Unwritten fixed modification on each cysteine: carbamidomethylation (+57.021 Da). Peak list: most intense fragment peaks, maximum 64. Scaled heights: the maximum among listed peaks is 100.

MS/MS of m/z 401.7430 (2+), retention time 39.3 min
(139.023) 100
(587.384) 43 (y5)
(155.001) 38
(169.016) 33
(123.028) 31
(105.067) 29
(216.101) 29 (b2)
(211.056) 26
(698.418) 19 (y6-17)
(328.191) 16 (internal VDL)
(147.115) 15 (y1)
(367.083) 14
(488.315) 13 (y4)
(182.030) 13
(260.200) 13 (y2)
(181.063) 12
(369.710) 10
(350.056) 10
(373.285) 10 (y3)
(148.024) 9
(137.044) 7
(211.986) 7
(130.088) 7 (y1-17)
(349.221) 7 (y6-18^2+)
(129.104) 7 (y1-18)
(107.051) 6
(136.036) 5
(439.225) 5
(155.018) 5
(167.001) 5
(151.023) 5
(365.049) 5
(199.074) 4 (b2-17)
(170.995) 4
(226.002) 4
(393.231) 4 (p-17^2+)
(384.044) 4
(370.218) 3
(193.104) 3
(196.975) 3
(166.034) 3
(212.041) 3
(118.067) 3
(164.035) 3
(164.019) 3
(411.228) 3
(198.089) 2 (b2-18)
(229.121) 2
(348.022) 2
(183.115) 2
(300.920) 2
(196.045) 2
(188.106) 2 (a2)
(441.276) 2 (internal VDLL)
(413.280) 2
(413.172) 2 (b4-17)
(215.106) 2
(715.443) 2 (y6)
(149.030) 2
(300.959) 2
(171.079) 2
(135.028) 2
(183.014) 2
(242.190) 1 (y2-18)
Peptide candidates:
1. SQVDLLK - 0.99
PTMs: none; Chemical formula: C35H63N9O12; Calculated monoisotopic mass: 801.4596 Da; Precursor mass error: +14.7 ppm; Bonds covered: 6 of 6; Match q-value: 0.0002

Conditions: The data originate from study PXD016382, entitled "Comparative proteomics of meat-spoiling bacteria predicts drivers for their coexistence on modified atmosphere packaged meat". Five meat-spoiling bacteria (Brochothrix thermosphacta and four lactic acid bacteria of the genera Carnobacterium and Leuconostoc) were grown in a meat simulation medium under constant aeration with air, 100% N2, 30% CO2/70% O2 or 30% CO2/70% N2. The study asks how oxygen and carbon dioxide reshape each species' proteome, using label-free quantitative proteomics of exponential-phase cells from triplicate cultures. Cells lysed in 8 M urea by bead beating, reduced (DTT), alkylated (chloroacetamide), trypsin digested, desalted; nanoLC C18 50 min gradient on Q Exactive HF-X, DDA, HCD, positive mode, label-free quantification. Recorded for this sample: material: bacterial cells; medium: meat simulation medium; time: exponential growth phase. Protein cleavage by trypsin. Acquisition: HCD on Q Exactive HF-X.